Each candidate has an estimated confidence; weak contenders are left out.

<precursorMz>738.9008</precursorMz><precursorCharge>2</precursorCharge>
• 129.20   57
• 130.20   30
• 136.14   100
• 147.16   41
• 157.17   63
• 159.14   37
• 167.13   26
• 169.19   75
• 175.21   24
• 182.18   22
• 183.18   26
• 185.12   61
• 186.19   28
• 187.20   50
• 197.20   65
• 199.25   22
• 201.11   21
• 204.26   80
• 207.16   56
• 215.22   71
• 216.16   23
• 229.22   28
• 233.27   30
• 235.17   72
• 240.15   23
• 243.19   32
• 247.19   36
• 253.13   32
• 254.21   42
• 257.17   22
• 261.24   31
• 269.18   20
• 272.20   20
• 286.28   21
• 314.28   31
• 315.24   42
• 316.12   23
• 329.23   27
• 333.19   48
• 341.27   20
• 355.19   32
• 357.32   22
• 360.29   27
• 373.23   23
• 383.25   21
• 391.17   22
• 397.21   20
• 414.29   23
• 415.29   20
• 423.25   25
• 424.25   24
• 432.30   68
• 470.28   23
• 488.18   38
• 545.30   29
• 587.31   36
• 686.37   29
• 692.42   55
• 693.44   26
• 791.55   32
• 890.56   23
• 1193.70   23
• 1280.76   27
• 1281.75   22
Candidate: VPSSTDVVFIVEGK, almost certain
Modifications: none
Elemental formula: C67H109N15O22
Theoretical neutral mass: 1475.7872 Da
Precursor mass error: -0.1 ppm
Explained intensity: 33%
Bonds covered: 10 of 13
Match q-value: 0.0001
Protein match: Uncharacterized protein LOC410793 (LOC410793, A0A7M7GX17)
Residues whose order the peaks leave open: V1-P2, S4-D6
Peak annotations:
• 129.20   57 (y1-H2O)
• 130.20   30 (unassigned)
• 136.14   100 (unassigned)
• 147.16   41 (y1)
• 157.17   63 (unassigned)
• 159.14   37 (unassigned)
• 167.13   26 (unassigned)
• 169.19   75 (a2)
• 175.21   24 (unassigned)
• 182.18   22 (unassigned)
• 183.18   26 (unassigned)
• 185.12   61 (unassigned)
• 186.19   28 (unassigned)
• 187.20   50 (unassigned)
• 197.20   65 (b2)
• 199.25   22 (unassigned)
• 201.11   21 (unassigned)
• 204.26   80 (y2)
• 207.16   56 (unassigned)
• 215.22   71 (unassigned)
• 216.16   23 (unassigned)
• 229.22   28 (unassigned)
• 233.27   30 (unassigned)
• 235.17   72 (unassigned)
• 240.15   23 (unassigned)
• 243.19   32 (unassigned)
• 247.19   36 (unassigned)
• 253.13   32 (unassigned)
• 254.21   42 (unassigned)
• 257.17   22 (unassigned)
• 261.24   31 (unassigned)
• 269.18   20 (unassigned)
• 272.20   20 (unassigned)
• 286.28   21 (unassigned)
• 314.28   31 (unassigned)
• 315.24   42 (unassigned)
• 316.12   23 (unassigned)
• 329.23   27 (unassigned)
• 333.19   48 (y3)
• 341.27   20 (unassigned)
• 355.19   32 (unassigned)
• 357.32   22 (unassigned)
• 360.29   27 (unassigned)
• 373.23   23 (unassigned)
• 383.25   21 (unassigned)
• 391.17   22 (unassigned)
• 397.21   20 (unassigned)
• 414.29   23 (y4-H2O)
• 415.29   20 (unassigned)
• 423.25   25 (unassigned)
• 424.25   24 (unassigned)
• 432.30   68 (y4)
• 470.28   23 (unassigned)
• 488.18   38 (unassigned)
• 545.30   29 (y5)
• 587.31   36 (b6)
• 686.37   29 (b7)
• 692.42   55 (y6)
• 693.44   26 (y6 13C)
• 791.55   32 (y7)
• 890.56   23 (y8)
• 1193.70   23 (y11)
• 1280.76   27 (y12)
• 1281.75   22 (y12 13C)

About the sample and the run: The sample was obtained from Apis mellifera. The sample was digested using trypsin. MS/MS on Orbitrap Exploris 240, fragmentation by HCD. Fragment tolerance: 0.5 m/z.